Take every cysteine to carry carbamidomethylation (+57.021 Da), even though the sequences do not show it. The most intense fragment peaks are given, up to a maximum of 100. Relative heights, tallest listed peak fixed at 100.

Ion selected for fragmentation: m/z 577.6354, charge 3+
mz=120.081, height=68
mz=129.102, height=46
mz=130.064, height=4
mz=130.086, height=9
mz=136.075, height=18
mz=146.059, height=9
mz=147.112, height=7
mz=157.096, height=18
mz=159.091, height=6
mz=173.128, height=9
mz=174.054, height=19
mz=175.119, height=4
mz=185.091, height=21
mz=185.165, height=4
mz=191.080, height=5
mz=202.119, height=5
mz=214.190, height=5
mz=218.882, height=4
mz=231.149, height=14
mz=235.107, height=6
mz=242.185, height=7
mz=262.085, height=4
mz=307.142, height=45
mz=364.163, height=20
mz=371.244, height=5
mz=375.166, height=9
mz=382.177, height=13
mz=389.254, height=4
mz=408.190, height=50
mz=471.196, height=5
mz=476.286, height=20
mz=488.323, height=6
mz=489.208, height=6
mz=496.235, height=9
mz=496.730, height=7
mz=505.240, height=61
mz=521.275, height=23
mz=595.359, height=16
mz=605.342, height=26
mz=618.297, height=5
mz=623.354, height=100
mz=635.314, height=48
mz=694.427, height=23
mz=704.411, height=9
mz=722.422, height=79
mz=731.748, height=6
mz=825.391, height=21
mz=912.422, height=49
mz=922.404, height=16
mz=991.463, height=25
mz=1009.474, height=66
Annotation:
y1 +K 147.112
y2 +C 307.142
y3 +T 408.190
y4 +L 521.275
y5 +N 635.314
y6 +W[+3.9949] 825.391
y7 +S 912.422
y8 +P 1009.474
y8^2+ 505.240
b2 +KL 242.185
b3 +F 389.254
b4 +S 476.286
b5 +F 623.354
b6 +V 722.422
y1-18 129.102
y1-17 130.086
y8-18 991.463
y8-18^2+ 496.235
y8-17^2+ 496.730
b3-18 371.244
b5-18 605.342
b6-18 704.411
a2 214.190
a5 595.359
a6 694.427
internal-PS-28 157.096
internal-PS 185.091
internal-FS 235.107
internal-TC 262.085
internal-FSF-18 364.163
internal-PSW[+3.9949] 375.166
internal-FSF 382.177
internal-PSW[+3.9949]N 489.208
F immonium 120.081
W immonium 159.091
Leading candidate: KLFSFVPSW[+3.9949]NLTCK (high, 90%)
Modifications: oxidation to kynurenine on W9 | Formula: C81H123N19O21S | Bonds covered: 12 of 13 | Protein match: Apoptosis-associated speck-like protein containing a CARD (Pycard, Q9EPB4) | Taxon: Mus musculus | Measured neutral mass: 1729.884 Da

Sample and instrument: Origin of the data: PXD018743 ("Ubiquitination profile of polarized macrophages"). Taxon: Mus musculus. The sample: material: macrophages; treatment: vehicle (PBS); extract: K-ε-GG ubiquitin remnant peptide enrichment. The enzyme used for digestion was trypsin. Fragment spectra were generated by HCD and measured on Q Exactive.